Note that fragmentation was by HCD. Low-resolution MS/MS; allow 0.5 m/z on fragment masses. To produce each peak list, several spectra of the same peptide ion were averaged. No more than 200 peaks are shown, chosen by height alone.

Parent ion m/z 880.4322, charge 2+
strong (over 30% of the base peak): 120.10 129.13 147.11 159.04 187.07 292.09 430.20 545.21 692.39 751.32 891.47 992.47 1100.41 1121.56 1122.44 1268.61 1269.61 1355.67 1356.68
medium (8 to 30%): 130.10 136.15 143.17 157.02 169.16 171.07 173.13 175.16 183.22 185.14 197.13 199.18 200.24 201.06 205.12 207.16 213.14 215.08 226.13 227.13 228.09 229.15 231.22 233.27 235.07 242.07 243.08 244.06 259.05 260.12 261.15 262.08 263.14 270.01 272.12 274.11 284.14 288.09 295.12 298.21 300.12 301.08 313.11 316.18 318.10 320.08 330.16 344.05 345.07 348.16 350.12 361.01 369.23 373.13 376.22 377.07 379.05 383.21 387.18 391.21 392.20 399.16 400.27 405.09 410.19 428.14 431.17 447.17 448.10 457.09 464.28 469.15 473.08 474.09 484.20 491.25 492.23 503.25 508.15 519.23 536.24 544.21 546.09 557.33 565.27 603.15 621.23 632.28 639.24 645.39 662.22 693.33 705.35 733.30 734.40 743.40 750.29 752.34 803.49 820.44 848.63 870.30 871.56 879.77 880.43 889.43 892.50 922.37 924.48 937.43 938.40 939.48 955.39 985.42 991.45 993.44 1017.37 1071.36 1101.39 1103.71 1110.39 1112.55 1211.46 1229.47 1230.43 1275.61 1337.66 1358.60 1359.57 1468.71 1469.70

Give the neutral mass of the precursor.
1758.850 Da, which is the difference m/z − 1.00728 multiplied by 2.

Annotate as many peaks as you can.
147.11 [y1 +K], 260.12 [y2 +L], 430.20 [y4 +GI], 545.21 [y5 +D], 692.39 [y6 +F], 820.44 [y7 +Q], 891.47 [y8 +A], 992.47 [y9 +T], 1121.56 [y10 +E], 1268.61 [y11 +F], 1355.67 [y12 +S], 1468.71 [y13 +L], 292.09 [b3 +SGM(ox)], 405.09 [b4 +L], 492.23 [b5 +S], 639.24 [b6 +F], 129.13 [y1-H2O], 1337.66 [y12-H2O], 274.11 [b3-H2O], 387.18 [b4-H2O], 474.09 [b5-H2O], 621.23 [b6-H2O], 750.29 [b7-H2O], 922.37 [b9-H2O], 871.56 [precursor-H2O²⁺], 120.10 [imm F], 431.17 [y4 iso1], 546.09 [y5 iso1], 693.33 [y6 iso1], 892.50 [y8 iso1], 993.44 [y9 iso1], 1122.44 [y10 iso1], 1269.61 [y11 iso1], 1356.68 [y12 iso1], 1469.70 [y13 iso1]

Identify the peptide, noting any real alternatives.
SGM(ox)LSFETAQFDGILK 99%

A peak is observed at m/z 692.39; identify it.
m/z 692.39: y6, the last 6 residues (FDGILK), charge 1+.

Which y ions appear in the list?
y1, y2, y4, y5, y6, y7, y8, y9, y10, y11, y12 and y13.